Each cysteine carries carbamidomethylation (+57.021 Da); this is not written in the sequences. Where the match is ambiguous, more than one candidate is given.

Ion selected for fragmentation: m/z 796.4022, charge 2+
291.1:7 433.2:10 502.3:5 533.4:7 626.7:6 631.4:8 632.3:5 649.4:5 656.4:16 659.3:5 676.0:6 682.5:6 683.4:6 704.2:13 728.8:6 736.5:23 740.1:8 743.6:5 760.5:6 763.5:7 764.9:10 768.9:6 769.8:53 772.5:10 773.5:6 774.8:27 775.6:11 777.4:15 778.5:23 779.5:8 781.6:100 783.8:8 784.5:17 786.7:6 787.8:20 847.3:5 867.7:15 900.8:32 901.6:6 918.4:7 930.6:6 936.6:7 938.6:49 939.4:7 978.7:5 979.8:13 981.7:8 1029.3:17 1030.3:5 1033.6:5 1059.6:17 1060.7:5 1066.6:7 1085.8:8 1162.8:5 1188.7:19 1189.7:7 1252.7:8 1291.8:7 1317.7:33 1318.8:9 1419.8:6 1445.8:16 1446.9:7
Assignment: (+26.02)-SLIGERFTEEEQK, 0.85
Calculated monoisotopic mass: 1590.7890 Da; Error: +0.6 ppm; Backbone bonds with an ion: 11 of 12; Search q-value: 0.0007
Peaks accounted for: 533.4: y4+; 682.5: b6+; 683.4: y11++; 740.1: y12++; 763.5: y6+; 787.8: precursor-H2O++; 930.6: b8+; 1059.6: b9+; 1060.7: b9+ isotope; 1066.6: y8+; 1188.7: b10+; 1189.7: b10+ isotope; 1252.7: y10+; 1317.7: b11+; 1318.8: b11+ isotope; 1445.8: b12+; 1446.9: b12+ isotope

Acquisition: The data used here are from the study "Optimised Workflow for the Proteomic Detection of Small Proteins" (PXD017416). Sample from Bacillus subtilis subsp. subtilis str. 168. Experimental condition: strain: 168 trp+; material: cells (intracellular proteins); extract: Lys-C digest; method: LTQ Orbitrap Elite, CID. The experiment used CID for fragmentation. Fragments were measured at unit resolution, so match them within 0.5 m/z.